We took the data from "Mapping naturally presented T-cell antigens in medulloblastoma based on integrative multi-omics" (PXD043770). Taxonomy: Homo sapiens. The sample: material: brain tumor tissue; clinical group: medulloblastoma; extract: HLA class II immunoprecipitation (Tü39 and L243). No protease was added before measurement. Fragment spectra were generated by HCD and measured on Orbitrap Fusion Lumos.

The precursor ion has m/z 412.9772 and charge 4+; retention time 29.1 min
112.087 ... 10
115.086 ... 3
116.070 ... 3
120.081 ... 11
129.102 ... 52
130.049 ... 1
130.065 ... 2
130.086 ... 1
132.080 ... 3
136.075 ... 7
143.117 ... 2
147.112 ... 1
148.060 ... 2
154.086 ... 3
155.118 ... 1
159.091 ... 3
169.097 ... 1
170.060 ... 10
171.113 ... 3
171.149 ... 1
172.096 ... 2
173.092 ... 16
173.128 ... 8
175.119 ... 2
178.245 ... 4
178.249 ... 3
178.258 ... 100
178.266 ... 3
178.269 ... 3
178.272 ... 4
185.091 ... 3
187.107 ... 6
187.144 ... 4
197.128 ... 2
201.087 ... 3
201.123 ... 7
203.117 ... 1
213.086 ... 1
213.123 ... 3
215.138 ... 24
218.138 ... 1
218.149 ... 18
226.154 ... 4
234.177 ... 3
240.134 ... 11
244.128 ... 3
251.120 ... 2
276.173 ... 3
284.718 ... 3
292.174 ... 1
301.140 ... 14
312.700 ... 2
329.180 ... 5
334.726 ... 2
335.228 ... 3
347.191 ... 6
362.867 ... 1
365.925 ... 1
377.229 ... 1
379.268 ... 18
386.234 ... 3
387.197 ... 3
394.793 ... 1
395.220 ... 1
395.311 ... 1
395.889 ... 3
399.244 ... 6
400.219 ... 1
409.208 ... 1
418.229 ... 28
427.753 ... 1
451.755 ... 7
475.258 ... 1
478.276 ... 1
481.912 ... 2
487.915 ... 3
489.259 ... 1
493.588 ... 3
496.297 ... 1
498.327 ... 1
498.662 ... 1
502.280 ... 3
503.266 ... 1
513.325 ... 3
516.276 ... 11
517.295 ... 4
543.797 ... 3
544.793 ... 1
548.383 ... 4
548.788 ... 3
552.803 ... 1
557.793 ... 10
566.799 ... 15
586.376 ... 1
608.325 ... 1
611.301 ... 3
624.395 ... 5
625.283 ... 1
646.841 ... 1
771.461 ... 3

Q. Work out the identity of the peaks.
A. imm. R-NH3 = 112.087 | imm. F = 120.081 | y2-NH3 = 201.123 | y2 = 218.149 | b5^2 = 312.700 | y3-H2O = 329.180 | y3 = 347.191 | b6-H2O^2 = 377.229 | b6^2 = 386.234 | b3 = 399.244 | y4-H2O = 400.219 | y4 = 418.229 | b7^2 = 451.755 | b4 = 496.297 | b8^2 = 516.276 | y5 = 517.295 | b9-H2O^2 = 557.793 | b9^2 = 566.799 | b5 = 624.395 | b6 = 771.461

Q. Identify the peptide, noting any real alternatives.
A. RKNPKFMETVAEKA (almost certain, 99%)

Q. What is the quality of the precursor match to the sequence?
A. Error +1.8 ppm vs. calculated m/z 412.9764.